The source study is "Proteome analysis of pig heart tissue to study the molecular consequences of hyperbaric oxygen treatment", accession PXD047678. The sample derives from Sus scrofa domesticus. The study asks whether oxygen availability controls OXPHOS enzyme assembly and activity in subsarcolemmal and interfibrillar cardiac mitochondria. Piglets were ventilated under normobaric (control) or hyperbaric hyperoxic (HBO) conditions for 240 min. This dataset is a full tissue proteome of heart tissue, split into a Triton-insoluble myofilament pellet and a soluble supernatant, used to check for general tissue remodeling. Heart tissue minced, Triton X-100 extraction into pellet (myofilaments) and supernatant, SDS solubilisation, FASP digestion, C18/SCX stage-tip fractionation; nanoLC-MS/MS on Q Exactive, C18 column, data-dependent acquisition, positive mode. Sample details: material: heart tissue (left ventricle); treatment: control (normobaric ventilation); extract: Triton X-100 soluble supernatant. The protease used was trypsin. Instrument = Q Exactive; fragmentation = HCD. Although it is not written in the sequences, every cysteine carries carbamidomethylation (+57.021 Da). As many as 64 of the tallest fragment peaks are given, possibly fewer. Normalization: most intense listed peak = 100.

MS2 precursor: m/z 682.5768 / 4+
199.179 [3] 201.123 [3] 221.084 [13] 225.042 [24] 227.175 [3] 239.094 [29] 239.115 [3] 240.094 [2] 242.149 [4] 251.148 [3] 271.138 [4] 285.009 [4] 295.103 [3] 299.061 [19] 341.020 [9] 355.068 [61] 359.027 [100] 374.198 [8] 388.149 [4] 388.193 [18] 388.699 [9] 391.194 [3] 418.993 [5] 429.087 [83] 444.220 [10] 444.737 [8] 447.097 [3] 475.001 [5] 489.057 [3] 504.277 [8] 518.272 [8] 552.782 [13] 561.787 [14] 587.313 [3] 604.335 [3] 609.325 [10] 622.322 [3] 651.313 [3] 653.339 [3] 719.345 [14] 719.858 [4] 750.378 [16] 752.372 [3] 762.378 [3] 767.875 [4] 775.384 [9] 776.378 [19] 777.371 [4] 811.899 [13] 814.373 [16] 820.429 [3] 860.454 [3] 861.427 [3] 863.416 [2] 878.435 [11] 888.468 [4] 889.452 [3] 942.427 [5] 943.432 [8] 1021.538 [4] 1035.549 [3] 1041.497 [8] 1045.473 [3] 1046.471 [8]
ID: RSEAPPHIFSISDNAYQYM(ox)LTDR [very strong, 99%]
Formula: C119H179N33O39S
Calculated monoisotopic mass: 2726.2759 Da
Precursor mass error: +0.8 ppm
Matched intensity: 32%
Bond coverage: 14 of 22
Precursor neutral mass: 2726.278 Da
Peak identities:
199.179 [3] [unassigned] 201.123 [3] [unassigned] 221.084 [13] [unassigned] 225.042 [24] [unassigned] 227.175 [3] [unassigned] 239.094 [29] [unassigned] 239.115 [3] [unassigned] 240.094 [2] [unassigned] 242.149 [4] [unassigned] 251.148 [3] [unassigned] 271.138 [4] [b5++] 285.009 [4] [unassigned] 295.103 [3] [unassigned] 299.061 [19] [unassigned] 341.020 [9] [unassigned] 355.068 [61] [unassigned] 359.027 [100] [unassigned] 374.198 [8] [unassigned] 388.149 [4] [int SDNA] 388.193 [18] [b7++] 388.699 [9] [unassigned] 391.194 [3] [y3] 418.993 [5] [unassigned] 429.087 [83] [unassigned] 444.220 [10] [b4] 444.737 [8] [b8++] 447.097 [3] [unassigned] 475.001 [5] [unassigned] 489.057 [3] [unassigned] 504.277 [8] [y4] 518.272 [8] [b9++] 552.782 [13] [b10-H2O++] 561.787 [14] [b10++] 587.313 [3] [y5-CH4SO] 604.335 [3] [unassigned] 609.325 [10] [b11-H2O++] 622.322 [3] [unassigned] 651.313 [3] [y5] 653.339 [3] [b12-NH3++] 719.345 [14] [unassigned] 719.858 [4] [unassigned] 750.378 [16] [y6-CH4SO] 752.372 [3] [unassigned] 762.378 [3] [unassigned] 767.875 [4] [b14-NH3++] 775.384 [9] [b7] 776.378 [19] [b14++] 777.371 [4] [unassigned] 811.899 [13] [b15++] 814.373 [16] [y6] 820.429 [3] [unassigned] 860.454 [3] [unassigned] 861.427 [3] [unassigned] 863.416 [2] [unassigned] 878.435 [11] [y7-CH4SO] 888.468 [4] [b8] 889.452 [3] [unassigned] 942.427 [5] [y7] 943.432 [8] [unassigned] 1021.538 [4] [unassigned] 1035.549 [3] [unassigned] 1041.497 [8] [y8-CH4SO] 1045.473 [3] [y17++] 1046.471 [8] [unassigned]